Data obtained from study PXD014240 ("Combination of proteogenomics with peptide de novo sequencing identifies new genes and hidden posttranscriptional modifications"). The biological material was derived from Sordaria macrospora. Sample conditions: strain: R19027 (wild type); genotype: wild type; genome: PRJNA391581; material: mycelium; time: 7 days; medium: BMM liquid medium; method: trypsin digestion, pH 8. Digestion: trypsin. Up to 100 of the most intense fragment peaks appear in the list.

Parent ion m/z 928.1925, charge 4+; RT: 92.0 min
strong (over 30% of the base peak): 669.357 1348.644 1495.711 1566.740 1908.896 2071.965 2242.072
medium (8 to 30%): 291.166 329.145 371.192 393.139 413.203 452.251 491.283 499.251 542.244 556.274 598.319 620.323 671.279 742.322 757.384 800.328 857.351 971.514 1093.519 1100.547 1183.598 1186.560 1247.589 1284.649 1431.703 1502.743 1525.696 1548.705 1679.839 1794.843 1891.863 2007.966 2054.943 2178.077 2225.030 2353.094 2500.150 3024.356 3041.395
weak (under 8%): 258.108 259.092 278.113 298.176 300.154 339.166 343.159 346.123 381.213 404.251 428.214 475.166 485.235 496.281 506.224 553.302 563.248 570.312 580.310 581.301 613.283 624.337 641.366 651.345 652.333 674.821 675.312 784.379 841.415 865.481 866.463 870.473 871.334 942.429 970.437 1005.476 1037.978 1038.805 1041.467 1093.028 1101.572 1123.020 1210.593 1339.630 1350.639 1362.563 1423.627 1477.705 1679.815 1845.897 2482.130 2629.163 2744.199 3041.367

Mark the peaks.
291.17 -> y3 +GSK, 404.25 -> y4 +L, 491.28 -> y5 +S, 620.32 -> y6 +E, 757.38 -> y7 +H, 870.47 -> y8 +L, 971.51 -> y9 +T, 1100.55 -> y10 +E, 1247.59 -> y11 +M(+15.99), 1348.64 -> y12 +T, 674.82 -> y12++, 1495.71 -> y13 +F, 1566.74 -> y14 +A, 1679.84 -> y15 +I, 1794.84 -> y16 +D, 1908.90 -> y17 +N, 2071.97 -> y18 +Y, 1093.03 -> y19++ +L, 2242.07 -> y20 +G, 2500.15 -> y22 +EE, 2744.20 -> y24 +DE, 3041.40 -> y27 +PVT, 371.19 -> b4, 499.25 -> b5 +Q, 598.32 -> b6 +V, 669.36 -> b7 +A, 865.48 -> b9 +PV, 1210.59 -> b12 +TDE, 1339.63 -> b13 +E, 1525.70 -> b15 +EG, 1183.60 -> y11-CH4SO, 1284.65 -> y12-CH4SO, 1431.70 -> y13-CH4SO, 1477.71 -> y13-H2O, 1502.74 -> y14-CH4SO, 1891.86 -> y17-NH3, 2007.97 -> y18-CH4SO, 2054.94 -> y18-NH3, 2178.08 -> y20-CH4SO, 2225.03 -> y20-NH3, 2353.09 -> y21-H2O, 2482.13 -> y22-H2O, 3024.36 -> y27-NH3, 580.31 -> b6-H2O, 651.35 -> b7-H2O, 652.33 -> b7-NH3, 258.11 -> internal EQ, 259.09 -> internal EE, 278.11 -> internal YN, 298.18 -> internal PVT, 300.15 -> internal EGL, 329.15 -> internal AEQ, 343.16 -> internal NDI, 346.12 -> internal TDE, 393.14 -> internal YND, 413.20 -> internal PVTD, 428.21 -> internal AEQV, 475.17 -> internal TDEE, 506.22 -> internal LYND, 542.24 -> internal PVTDE

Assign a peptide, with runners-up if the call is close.
1. GIAEQVAPVTDEEEGLYNDIAFTM(+15.99)ETLHESLGSK [99%]

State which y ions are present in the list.
y3, y4, y5, y6, y7, y8, y9, y10, y11, y12, y13, y14, y15, y16, y17, y18, y19, y20, y22, y24 and y27.

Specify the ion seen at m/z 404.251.
m/z 404.251 is y4: the last 4 residues (LGSK), charge 1+.